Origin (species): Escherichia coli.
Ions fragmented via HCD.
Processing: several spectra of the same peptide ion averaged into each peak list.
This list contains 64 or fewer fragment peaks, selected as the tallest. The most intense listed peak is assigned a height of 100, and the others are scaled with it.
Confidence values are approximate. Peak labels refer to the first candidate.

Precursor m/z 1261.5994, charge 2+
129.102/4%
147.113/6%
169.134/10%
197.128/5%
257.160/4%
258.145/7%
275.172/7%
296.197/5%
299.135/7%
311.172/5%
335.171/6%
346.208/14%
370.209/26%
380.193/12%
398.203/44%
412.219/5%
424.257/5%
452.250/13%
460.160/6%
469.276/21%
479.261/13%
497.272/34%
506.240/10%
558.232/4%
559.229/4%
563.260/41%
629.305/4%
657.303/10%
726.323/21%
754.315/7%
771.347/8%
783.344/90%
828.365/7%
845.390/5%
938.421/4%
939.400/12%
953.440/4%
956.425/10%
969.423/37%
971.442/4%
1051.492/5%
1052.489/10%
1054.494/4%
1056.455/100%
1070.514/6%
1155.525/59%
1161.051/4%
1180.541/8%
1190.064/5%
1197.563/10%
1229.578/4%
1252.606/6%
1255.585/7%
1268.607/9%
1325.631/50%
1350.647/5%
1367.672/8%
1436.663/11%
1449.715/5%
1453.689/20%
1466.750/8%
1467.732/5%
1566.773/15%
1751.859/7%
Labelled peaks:
147.113: y1 +K
275.172: y2 +Q
346.208: y3 +A
506.240: y4 +C(+57.02)
563.260: y5 +G
726.323: y6 +Y
783.344: y7 +G
969.423: y8 +W
1056.455: y9 +S
1155.525: y10 +V
1268.607: y11 +I
1325.631: y12 +G
1453.689: y13 +Q
1566.773: y14 +L
1751.859: y16 +GQ
1161.051: y21^2+
299.135: b4
398.203: b5 +V
497.272: b6 +V
657.303: b7 +C(+57.02)
771.347: b8 +N
828.365: b9 +G
956.425: b10 +Q
1197.563: b12 +LQ
1367.672: b14 +GI
1466.750: b15 +V
129.102: y1-18
257.160: y2-18
258.145: y2-17
1436.663: y13-17
1054.494: y19-17^2+
380.193: b5-18
479.261: b6-18
754.315: b8-17
938.421: b10-18
939.400: b10-17
1051.492: b11-18
1052.489: b11-17
1180.541: b12-17
1350.647: b14-17
1449.715: b15-17
370.209: a5
469.276: a6
629.305: a7
169.134: int(PV-28)
197.128: int(PV)
296.197: int(PVV)
311.172: int(GGPV)
460.160: int(C(+57.02)NGQ)
1467.732: b15 isotope
Candidate: SGGPVVC(+57.02)NGQLQGIVSWGYGC(+57.02)AQK
How sure: firm, 99%
Modifications: carbamidomethylation on C7 and carbamidomethylation on C21
Formula: C108H168N32O34S2
Share of listed intensity explained: 91%
Cleavages seen: 21 of 23
Order taken from the database: S1-G3